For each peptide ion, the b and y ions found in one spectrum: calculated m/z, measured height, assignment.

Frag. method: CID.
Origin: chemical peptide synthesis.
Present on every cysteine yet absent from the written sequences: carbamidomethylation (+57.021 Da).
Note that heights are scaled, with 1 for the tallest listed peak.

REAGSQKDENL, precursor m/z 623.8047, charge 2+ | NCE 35
BEGIN PEAKS
246.145 | 0.092 (y2)
286.151 | 0.138 (b2)
357.188 | 0.185 (b3)
375.187 | 0.046 (y3)
414.210 | 0.215 (b4)
436.715 | 0.615 (b8++)
490.214 | 0.077 (y4)
501.242 | 1.000 (b5)
545.754 | 0.138 (y10++)
558.257 | 1.000 (b10++)
618.309 | 0.046 (y5)
629.300 | 0.431 (b6)
746.368 | 0.031 (y6)
757.395 | 0.692 (b7)
833.400 | 0.062 (y7)
872.422 | 0.584 (b8)
890.421 | 0.062 (y8)
961.458 | 0.123 (y9)
1001.465 | 0.292 (b9)
1090.501 | 0.031 (y10)
END PEAKS

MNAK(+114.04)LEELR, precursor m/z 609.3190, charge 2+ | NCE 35
BEGIN PEAKS
175.119 | 0.050 (y1)
246.091 | 0.190 (b2)
288.203 | 0.370 (y2)
317.128 | 0.130 (b3)
330.190 | 0.010 (y5++)
401.200 | 0.010 (b6++)
417.246 | 0.570 (y3)
451.259 | 0.110 (y6++)
465.721 | 0.030 (b7++)
486.777 | 0.640 (y7++)
522.263 | 0.020 (b8++)
543.799 | 0.420 (y8++)
546.288 | 0.610 (y4)
559.266 | 0.360 (b4)
659.372 | 1.000 (y5)
672.350 | 0.230 (b5)
801.392 | 0.170 (b6)
901.510 | 0.340 (y6)
930.435 | 0.200 (b7)
972.547 | 0.460 (y7)
1043.519 | 0.130 (b8)
1086.590 | 0.060 (y8)
END PEAKS

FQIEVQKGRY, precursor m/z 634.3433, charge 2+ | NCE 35
BEGIN PEAKS
276.134 | 0.770 (b2)
326.182 | 0.010 (y5++)
338.182 | 0.040 (y2)
375.716 | 0.070 (y6++)
389.218 | 0.170 (b3)
395.204 | 0.420 (y3)
440.238 | 0.060 (y7++)
496.780 | 0.860 (y8++)
518.261 | 0.130 (b4)
523.299 | 0.380 (y4)
543.806 | 0.710 (b9++)
560.809 | 0.120 (y9++)
617.329 | 0.770 (b5)
651.357 | 0.520 (y5)
745.388 | 0.050 (b6)
750.426 | 0.620 (y6)
873.483 | 0.030 (b7)
879.468 | 0.900 (y7)
930.504 | 0.020 (b8)
992.552 | 1.000 (y8)
1086.605 | 0.030 (b9)
END PEAKS

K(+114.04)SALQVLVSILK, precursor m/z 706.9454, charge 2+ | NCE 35
BEGIN PEAKS
260.197 | 0.350 (y2)
330.177 | 0.140 (b2)
336.736 | 0.030 (y6++)
373.281 | 0.060 (y3)
386.271 | 0.020 (y7++)
401.214 | 0.300 (b3)
450.300 | 0.070 (y8++)
460.313 | 1.000 (y4)
477.293 | 0.100 (b8++)
506.842 | 0.110 (y9++)
514.298 | 0.190 (b4)
542.360 | 0.430 (y10++)
559.381 | 0.630 (y5)
577.351 | 0.130 (b10++)
585.876 | 0.040 (y11++)
633.893 | 0.210 (b11++)
642.357 | 0.710 (b5)
672.465 | 0.630 (y6)
741.425 | 0.490 (b6)
771.534 | 0.430 (y7)
854.509 | 0.370 (b7)
899.592 | 0.700 (y8)
953.578 | 0.970 (b8)
1012.677 | 0.430 (y9)
1040.610 | 0.320 (b9)
1083.714 | 0.560 (y10)
1153.694 | 0.360 (b10)
1170.746 | 0.290 (y11)
1266.778 | 0.200 (b11)
END PEAKS

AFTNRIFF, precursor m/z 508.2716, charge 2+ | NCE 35
BEGIN PEAKS
166.086 | 0.409 (y1)
219.113 | 0.097 (b2)
295.656 | 0.032 (b5++)
313.155 | 0.893 (y2)
320.160 | 0.280 (b3)
348.695 | 0.032 (y5++)
352.198 | 0.065 (b6++)
399.219 | 0.140 (y6++)
425.732 | 0.656 (b7++)
426.239 | 0.344 (y3)
434.203 | 0.280 (b4)
472.753 | 0.097 (y7++)
582.340 | 0.054 (y4)
590.305 | 0.075 (b5)
696.383 | 0.118 (y5)
703.389 | 1.000 (b6)
797.430 | 0.409 (y6)
850.457 | 0.656 (b7)
END PEAKS

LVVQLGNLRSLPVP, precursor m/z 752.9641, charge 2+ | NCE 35
BEGIN PEAKS
312.192 | 0.110 (y3)
425.276 | 0.020 (y4)
440.287 | 0.020 (b4)
497.314 | 0.010 (b9++)
512.308 | 0.020 (y5)
540.830 | 0.020 (b10++)
553.371 | 0.060 (b5)
597.372 | 0.180 (b11++)
610.392 | 0.040 (b6)
645.898 | 0.290 (b12++)
646.888 | 0.100 (y12++)
668.409 | 0.060 (y6)
695.432 | 1.000 (b13++)
724.435 | 0.030 (b7)
781.493 | 0.020 (y7)
837.519 | 0.040 (b8)
895.536 | 0.030 (y8)
952.557 | 0.160 (y9)
993.620 | 0.060 (b9)
1065.641 | 0.040 (y10)
1080.652 | 0.040 (b10)
1193.700 | 0.500 (y11)
1389.858 | 0.030 (b13)
END PEAKS

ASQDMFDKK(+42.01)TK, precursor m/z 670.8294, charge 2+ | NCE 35
BEGIN PEAKS
248.160 | 0.040 (y2)
331.198 | 0.030 (y5++)
402.162 | 0.120 (b4)
418.266 | 0.150 (y3)
462.200 | 0.020 (b8++)
470.252 | 0.070 (y7++)
527.766 | 0.060 (y8++)
533.202 | 0.070 (b5)
546.361 | 0.420 (y4)
547.253 | 0.080 (b9++)
591.795 | 0.230 (y9++)
597.777 | 0.060 (b10++)
635.311 | 0.240 (y10++)
661.388 | 1.000 (y5)
680.271 | 0.030 (b6)
795.298 | 0.130 (b7)
808.456 | 0.310 (y6)
923.393 | 0.020 (b8)
939.497 | 0.290 (y7)
1054.524 | 0.250 (y8)
1093.498 | 0.100 (b9)
1182.582 | 0.030 (y9)
1194.546 | 0.150 (b10)
END PEAKS

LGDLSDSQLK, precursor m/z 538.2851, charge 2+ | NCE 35
BEGIN PEAKS
171.113 | 0.060 (b2)
260.197 | 0.040 (y2)
286.140 | 0.440 (b3)
388.255 | 0.020 (y3)
399.224 | 0.160 (b4)
453.232 | 0.100 (y8++)
475.287 | 0.170 (y4)
481.743 | 0.020 (y9++)
486.256 | 0.090 (b5)
590.314 | 0.290 (y5)
601.283 | 0.060 (b6)
677.346 | 1.000 (y6)
688.315 | 0.020 (b7)
790.430 | 0.210 (y7)
816.373 | 0.040 (b8)
905.457 | 0.210 (y8)
929.457 | 0.060 (b9)
962.479 | 0.170 (y9)
END PEAKS